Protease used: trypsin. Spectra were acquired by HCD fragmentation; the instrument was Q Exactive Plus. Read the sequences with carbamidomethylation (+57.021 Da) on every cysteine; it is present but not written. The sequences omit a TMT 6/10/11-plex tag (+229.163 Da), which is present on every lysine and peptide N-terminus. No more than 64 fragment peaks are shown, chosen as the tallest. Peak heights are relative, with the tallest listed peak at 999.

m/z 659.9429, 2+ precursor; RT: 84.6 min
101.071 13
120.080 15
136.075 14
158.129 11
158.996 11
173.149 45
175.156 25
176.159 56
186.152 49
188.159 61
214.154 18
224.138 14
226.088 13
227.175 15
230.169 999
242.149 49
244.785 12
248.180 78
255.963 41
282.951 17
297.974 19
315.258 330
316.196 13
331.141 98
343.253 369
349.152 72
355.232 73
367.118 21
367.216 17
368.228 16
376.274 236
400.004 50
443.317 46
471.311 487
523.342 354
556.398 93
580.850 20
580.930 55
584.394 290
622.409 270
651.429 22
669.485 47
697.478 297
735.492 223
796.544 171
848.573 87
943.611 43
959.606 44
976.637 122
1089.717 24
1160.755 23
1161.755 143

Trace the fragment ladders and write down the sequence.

The precursor ion at m/z 659.9429 carries charge 2+, so its neutral mass is 1317.871 Da.

y ladder as read from the C-terminus, with water plus a proton (19.018) as the base:
y1 376.274: +357.256 = K(+229.16)
y2 523.342: +147.068 = F
y3 622.409: +99.067 = V
y4 735.492: +113.083 = L/I
y5 848.573: +113.081 = L/I
y6 976.637: +128.064 = Q
End of the y ladder to MH+: 342.24 = L/I with the terminal +229.16

Stepping through the b ions from the N-terminus, beginning from a proton (1.007):
b1 343.253: +342.246 = L/I with the terminal +229.16
b2 471.311: +128.058 = Q
b3 584.394: +113.083 = L/I
b4 697.478: +113.084 = L/I
b5 796.544: +99.066 = V
b6 943.611: +147.067 = F
Last b ion to whole peptide (MH+, less water): 357.26 = K(+229.16)

The spectrum is assigned to IQLLVFK, calculated mass 1317.879 Da. Note that the steps do not separate L from I.

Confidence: secure
Fragment assignments:
imm. Q	101.071
imm. F	120.080
internal QL-28	214.154
internal LL	227.175
tag ion	230.169
internal QL	242.149
a1	315.258
b1	343.253
internal QLL	355.232
y1	376.274
a2	443.317
b2	471.311
y2	523.342
a3	556.398
b3	584.394
y3	622.409
precursor-17^2	651.429
a4	669.485
b4	697.478
y4	735.492
b5	796.544
y5	848.573
b6	943.611
y6-17	959.606
y6	976.637